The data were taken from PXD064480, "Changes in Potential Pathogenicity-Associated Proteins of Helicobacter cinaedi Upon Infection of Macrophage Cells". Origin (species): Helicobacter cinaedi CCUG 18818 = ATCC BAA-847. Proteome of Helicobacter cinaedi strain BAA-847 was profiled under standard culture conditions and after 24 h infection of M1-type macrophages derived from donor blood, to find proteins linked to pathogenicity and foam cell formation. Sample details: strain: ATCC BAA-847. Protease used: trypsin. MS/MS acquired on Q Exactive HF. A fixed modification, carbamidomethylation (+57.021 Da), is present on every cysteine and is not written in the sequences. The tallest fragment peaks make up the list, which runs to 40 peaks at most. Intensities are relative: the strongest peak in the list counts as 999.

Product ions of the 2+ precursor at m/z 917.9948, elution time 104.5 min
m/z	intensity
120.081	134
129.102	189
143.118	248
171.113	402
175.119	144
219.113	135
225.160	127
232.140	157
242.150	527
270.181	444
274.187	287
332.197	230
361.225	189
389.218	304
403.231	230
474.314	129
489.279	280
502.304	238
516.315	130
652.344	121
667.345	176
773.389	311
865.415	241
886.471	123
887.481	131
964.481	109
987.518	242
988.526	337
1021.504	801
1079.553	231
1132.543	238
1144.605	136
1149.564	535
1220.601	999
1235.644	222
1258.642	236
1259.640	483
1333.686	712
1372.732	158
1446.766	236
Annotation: y1 (175.12), y2 (232.14), y4 (489.28), y7 (865.42), y8 (964.48), y9 (1021.50), y10 (1149.56), y11 (1220.60), y12 (1333.69), y12^2 (667.35), y13 (1446.77), b2 (171.11), b3 (242.15), b4 (389.22), b5 (502.30), y10-NH3 (1132.54), a2 (143.12), a4 (361.23), int. AF (219.11), int. AFL (332.20), immonium F (120.08)
Candidate sequences:
* AVAFLLAQGVNFDKEGR, high, 99%
Monoisotopic mass: 1833.9737 Da | Precursor error: +0.7 ppm | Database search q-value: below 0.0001 | Precursor neutral mass: 1833.975 Da